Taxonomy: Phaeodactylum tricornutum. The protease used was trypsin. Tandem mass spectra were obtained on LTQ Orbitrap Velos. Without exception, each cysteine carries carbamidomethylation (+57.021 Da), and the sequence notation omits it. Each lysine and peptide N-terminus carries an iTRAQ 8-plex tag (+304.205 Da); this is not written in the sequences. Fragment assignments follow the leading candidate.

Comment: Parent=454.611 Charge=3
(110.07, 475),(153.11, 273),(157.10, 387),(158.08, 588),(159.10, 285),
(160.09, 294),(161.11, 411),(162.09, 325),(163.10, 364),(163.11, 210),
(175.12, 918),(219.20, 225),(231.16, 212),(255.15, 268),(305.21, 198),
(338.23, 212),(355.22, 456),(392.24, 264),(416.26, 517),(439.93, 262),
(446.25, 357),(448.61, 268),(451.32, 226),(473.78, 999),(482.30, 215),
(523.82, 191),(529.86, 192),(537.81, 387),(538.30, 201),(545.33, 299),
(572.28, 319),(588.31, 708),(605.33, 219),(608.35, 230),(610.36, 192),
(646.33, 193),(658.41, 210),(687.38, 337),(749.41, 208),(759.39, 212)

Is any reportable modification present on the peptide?
None.

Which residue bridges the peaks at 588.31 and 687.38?
Observed 99.07, residue mass 99.07, matched to valine (V).

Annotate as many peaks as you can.
y1+ at 175.12 | y3+ at 416.26 | y5+ at 588.31 | y6+ at 687.38 | b1++ at 231.16 | b3++ at 338.23 | b6++ at 473.78 | b7++ at 537.81 | b2-NH3+ at 545.33 | b3-NH3+ at 658.41 | prec-H2O+++ at 448.61

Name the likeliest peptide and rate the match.
RTLVGDQLR
Confidence: confident, 99%

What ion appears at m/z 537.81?
The ion at m/z 537.81 is b7++, corresponding to the first 7 residues (RTLVGDQ), charge 2+.